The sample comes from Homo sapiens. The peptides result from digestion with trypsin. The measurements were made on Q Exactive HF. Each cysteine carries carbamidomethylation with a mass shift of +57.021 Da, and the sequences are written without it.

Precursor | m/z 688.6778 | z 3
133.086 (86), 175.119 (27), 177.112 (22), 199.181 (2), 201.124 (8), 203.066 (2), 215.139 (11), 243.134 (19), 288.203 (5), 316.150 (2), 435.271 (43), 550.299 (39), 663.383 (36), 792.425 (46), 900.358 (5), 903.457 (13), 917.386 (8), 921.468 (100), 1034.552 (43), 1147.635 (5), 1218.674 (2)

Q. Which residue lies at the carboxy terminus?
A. Arginine (R)

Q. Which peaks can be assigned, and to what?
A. y1 = 175.119 | y2 = 288.203 | y3 = 435.271 | y4 = 550.299 | y5 = 663.383 | y6 = 792.425 | y7 = 921.468 | y8 = 1034.552 | y9 = 1147.635 | y10 = 1218.674 | b2 = 203.066 | b3 = 316.150 | b9 = 917.386 | y7-H2O = 903.457 | b9-NH3 = 900.358 | LE-CO internal = 215.139 | LE internal = 243.134

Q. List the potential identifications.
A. SDLEANSEALIQ[Deamidated]EIDFLR [almost certain, 99%]

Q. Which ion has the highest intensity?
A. At m/z 921.468: y7, corresponding to the last 7 residues (QEIDFLR), charge 1+.

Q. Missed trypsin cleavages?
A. None present.

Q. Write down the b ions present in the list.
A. b2, b3 and b9.

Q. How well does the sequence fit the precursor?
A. Taking 688.6759 as the calculated m/z, the error equals +2.8 ppm.